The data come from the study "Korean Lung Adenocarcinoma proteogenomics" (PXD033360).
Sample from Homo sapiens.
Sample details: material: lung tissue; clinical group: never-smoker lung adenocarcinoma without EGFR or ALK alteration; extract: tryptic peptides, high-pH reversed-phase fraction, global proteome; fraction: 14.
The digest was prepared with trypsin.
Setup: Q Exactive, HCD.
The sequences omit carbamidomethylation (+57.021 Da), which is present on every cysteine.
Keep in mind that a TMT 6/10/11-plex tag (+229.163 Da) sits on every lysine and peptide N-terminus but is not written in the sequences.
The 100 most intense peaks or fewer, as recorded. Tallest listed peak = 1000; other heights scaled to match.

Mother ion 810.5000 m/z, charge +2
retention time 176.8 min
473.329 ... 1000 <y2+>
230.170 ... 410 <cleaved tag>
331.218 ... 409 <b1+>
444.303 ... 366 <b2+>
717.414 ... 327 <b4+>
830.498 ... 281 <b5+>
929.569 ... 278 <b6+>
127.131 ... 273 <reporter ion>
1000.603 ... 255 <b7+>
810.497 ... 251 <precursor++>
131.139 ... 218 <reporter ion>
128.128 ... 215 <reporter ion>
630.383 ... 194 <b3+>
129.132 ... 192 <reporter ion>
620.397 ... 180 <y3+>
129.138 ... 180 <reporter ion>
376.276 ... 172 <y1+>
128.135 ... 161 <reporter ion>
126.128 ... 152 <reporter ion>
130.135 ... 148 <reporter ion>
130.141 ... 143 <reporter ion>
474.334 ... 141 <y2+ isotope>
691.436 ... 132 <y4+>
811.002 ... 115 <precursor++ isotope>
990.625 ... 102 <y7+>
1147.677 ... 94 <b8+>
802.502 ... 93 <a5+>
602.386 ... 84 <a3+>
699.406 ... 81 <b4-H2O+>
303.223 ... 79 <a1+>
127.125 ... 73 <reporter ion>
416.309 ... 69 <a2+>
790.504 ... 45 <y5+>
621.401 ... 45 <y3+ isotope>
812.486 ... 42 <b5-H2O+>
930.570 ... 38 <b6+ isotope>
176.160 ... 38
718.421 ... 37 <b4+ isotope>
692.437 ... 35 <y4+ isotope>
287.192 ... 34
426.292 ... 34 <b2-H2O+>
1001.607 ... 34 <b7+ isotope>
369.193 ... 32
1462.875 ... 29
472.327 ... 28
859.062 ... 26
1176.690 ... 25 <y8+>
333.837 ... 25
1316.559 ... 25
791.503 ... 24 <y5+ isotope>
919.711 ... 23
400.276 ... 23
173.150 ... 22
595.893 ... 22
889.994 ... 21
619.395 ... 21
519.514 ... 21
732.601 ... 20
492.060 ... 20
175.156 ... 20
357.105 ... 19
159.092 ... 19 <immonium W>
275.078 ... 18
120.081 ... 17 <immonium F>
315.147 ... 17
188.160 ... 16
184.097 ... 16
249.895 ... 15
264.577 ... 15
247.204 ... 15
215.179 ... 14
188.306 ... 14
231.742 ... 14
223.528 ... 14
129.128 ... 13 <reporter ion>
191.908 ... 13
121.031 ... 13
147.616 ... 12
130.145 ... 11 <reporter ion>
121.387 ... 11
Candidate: TLWSLVAFPK
Reliability: 99%
PTMs: only the fixed ones | Formula: C74[13C]8H128N14[15N]2O17 | Precursor mass error: +0.1 ppm | Backbone bonds with an ion: 9 of 9 | From protein: Cullin-5 (CUL5, Q93034) | Taxon: Homo sapiens